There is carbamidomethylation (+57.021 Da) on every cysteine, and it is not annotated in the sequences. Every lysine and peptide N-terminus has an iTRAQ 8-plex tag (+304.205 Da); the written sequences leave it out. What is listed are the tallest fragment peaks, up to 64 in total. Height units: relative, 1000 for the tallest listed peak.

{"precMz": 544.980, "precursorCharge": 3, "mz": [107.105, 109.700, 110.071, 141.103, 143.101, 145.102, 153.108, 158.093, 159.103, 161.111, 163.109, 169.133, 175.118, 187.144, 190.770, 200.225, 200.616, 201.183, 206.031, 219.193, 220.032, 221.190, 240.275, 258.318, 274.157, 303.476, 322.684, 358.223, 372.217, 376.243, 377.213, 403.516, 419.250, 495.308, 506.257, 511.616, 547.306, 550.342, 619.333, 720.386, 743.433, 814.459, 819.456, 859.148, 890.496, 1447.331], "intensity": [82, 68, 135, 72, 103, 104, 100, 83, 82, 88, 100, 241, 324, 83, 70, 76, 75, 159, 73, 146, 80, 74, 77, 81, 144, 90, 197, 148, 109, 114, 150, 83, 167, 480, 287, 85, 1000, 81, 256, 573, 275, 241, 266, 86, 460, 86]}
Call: NAGPVAVTIETTR (confidence 0.99)
Modifications: only the fixed ones
Share of listed intensity explained: 51%
Bonds covered: 9 of 12
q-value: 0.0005
From protein: Uncharacterized protein (PHATRDRAFT_50236, B7GDE6)
Residues: 31-43
Protein's organism: Phaeodactylum tricornutum
Precursor neutral mass: 1631.918 Da
Residues whose order the peaks leave open: A2-G3, P4-V5
Assigned peaks:
y_1 +R	175.118
y_3 +TT	377.213
y_4 +E	506.257
y_5 +I	619.333
y_6 +T	720.386
y_7 +V	819.456
y_8 +A	890.496
b_1 +N	419.250
b_3 +AG	547.306
b_5 +PV	743.433
b_6 +A	814.459
y_1-17	158.093

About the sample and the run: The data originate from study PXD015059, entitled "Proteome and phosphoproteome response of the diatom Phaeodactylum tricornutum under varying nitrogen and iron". The specimen is from Phaeodactylum tricornutum. Conditions of this sample: material: cells. The proteins underwent trypsin digestion. The spectra were recorded on LTQ Orbitrap Velos.